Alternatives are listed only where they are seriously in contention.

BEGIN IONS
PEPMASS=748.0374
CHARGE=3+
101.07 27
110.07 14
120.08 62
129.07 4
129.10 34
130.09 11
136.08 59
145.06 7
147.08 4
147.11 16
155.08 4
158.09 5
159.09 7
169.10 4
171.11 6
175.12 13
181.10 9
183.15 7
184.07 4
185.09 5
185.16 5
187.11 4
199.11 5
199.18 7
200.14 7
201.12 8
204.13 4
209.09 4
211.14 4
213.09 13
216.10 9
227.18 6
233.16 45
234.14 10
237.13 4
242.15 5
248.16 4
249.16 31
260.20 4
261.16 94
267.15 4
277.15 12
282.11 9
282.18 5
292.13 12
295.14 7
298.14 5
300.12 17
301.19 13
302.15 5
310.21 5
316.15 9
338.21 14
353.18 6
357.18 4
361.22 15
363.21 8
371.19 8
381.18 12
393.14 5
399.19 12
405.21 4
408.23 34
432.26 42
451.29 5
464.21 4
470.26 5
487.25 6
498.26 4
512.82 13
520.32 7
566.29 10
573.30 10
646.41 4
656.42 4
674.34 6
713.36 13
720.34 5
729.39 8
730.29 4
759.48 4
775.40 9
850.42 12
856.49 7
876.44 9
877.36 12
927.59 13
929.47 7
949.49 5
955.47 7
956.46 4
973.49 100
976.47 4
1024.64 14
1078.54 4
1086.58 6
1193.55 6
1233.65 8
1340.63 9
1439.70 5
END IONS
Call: IYQPDSVVFDEVHFGGFASK
ID confidence: high, 90%
Elemental formula: C105H148N24O31 | Explained intensity: 33% | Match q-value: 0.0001 | Source protein: dolichyl-phosphate-mannose--protein mannosyltransferase (NCU01912, V5IRE4) | Organism: Neurospora crassa | Measured neutral mass: 2241.090 Da | Residues whose order the peaks leave open: I1-Y2, P4-V7, G15-A18
Peak labels: 120.08: F immonium; 136.08: Y immonium; 129.10: y_1-H2O; 249.16: a_2; 101.07: Q immonium; 300.12: internal PDS; 147.11: y_1; 110.07: H immonium; 713.36: y_7; 850.42: y_8; 277.15: b_2; 399.19: internal PDSV; 130.09: y_1-NH3; 566.29: y_6; 234.14: y_2; 282.11: internal PDS-H2O; 1340.63: y_12; 1193.55: y_11; 720.34: y_13^2; 1439.70: y_13; 949.49: y_9; 498.26: internal PDSVV; 357.18: y_7^2; 405.21: b_3; 1078.54: y_10

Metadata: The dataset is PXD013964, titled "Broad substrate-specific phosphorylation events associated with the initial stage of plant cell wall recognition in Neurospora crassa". Taxonomy: Neurospora crassa. Sample conditions: strain: FGSC 2489; genotype: wild type; medium: Vogel's salts, pre-grown on 2% sucrose; treatment: glucomannodextrins; dose: 2 mM; time: 2 minute. Proteins were cut into peptides with trypsin. Measured on Q Exactive.